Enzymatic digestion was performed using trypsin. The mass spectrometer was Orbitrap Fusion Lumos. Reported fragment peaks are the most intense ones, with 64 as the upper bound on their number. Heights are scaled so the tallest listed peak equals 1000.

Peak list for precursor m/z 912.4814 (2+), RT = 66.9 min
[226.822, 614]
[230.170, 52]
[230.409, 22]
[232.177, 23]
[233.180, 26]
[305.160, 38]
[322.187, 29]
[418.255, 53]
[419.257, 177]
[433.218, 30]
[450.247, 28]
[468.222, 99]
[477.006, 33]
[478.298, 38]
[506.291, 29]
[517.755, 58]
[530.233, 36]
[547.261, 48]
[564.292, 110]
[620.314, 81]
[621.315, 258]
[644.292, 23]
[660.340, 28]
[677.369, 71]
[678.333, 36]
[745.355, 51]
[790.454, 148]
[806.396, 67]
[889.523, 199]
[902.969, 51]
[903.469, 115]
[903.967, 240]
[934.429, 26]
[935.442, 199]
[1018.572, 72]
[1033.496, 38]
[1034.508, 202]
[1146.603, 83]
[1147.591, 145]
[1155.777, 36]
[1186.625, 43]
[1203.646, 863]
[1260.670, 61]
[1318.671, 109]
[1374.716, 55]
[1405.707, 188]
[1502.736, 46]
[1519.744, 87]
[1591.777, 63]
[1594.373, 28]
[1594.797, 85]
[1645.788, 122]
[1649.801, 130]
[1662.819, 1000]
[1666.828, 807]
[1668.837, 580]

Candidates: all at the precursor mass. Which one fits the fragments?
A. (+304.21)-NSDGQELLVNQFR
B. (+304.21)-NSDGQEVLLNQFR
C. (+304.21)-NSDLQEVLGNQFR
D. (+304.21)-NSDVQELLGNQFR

Option B: (+304.21)-NSDGQEVLLNQFR. b and y ion matches: 16 for A, 20 for B, 11 for C and 11 for D.

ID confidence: 99%
Fragment ions:
322.187	y2
450.247	y3
564.292	y4
677.369	y5
790.454	y6
889.523	y7
1018.572	y8
1203.646	y10
1318.671	y11
1405.707	y12
419.257	b1
506.291	b2
621.315	b3
678.333	b4
806.396	b5
935.442	b6
1034.508	b7
1147.591	b8
1260.670	b9
1374.716	b10
305.160	y2-NH3
433.218	y3-NH3
547.261	y4-NH3
1186.625	y10-NH3
478.298	a2
903.469	prec-H2O(2+)
903.967	prec-NH3(2+)